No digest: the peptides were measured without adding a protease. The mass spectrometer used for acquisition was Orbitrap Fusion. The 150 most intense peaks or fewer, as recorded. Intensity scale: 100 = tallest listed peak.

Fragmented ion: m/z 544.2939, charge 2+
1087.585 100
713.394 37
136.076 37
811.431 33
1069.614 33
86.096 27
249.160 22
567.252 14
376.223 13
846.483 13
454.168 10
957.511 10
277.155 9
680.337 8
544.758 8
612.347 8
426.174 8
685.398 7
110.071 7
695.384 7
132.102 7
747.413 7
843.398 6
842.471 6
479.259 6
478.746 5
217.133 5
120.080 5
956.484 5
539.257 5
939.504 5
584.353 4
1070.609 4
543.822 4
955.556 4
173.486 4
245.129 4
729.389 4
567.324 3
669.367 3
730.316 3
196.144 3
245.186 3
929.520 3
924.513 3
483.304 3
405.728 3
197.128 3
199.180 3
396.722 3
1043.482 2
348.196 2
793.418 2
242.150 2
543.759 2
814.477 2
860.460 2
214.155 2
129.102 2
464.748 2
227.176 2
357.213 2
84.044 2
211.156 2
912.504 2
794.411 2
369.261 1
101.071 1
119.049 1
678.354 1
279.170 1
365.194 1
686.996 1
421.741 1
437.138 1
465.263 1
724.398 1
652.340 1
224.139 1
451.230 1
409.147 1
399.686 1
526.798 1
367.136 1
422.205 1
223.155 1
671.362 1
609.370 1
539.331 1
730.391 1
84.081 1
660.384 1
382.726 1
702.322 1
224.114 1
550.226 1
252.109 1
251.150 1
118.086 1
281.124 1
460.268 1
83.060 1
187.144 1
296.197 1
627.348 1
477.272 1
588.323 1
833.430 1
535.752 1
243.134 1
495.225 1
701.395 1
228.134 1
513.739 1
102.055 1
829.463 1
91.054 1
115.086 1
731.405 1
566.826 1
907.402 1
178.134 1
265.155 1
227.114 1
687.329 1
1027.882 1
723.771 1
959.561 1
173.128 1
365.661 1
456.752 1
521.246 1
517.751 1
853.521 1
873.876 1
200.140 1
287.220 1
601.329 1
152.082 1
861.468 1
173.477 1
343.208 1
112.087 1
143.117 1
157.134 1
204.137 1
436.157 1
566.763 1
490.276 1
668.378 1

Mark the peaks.
mz,ion
1087.585,precursor
136.076,immonium Y
811.431,y_7
86.096,immonium L/I
249.160,a_2
454.168,int. SDNH
277.155,b_2
110.071,immonium H
132.102,y_1
843.398,b_7
478.746,b_8++
956.484,b_8
730.316,b_6
245.186,y_2
924.513,y_8
793.418,y_7-H2O
227.176,y_2-H2O
794.411,y_7-NH3
365.194,int. NHI
724.398,y_6
367.136,int. DNH
422.205,b_7++
609.370,y_5
702.322,a_6
365.661,b_6++

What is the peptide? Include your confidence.
YLSDNHILI (99%)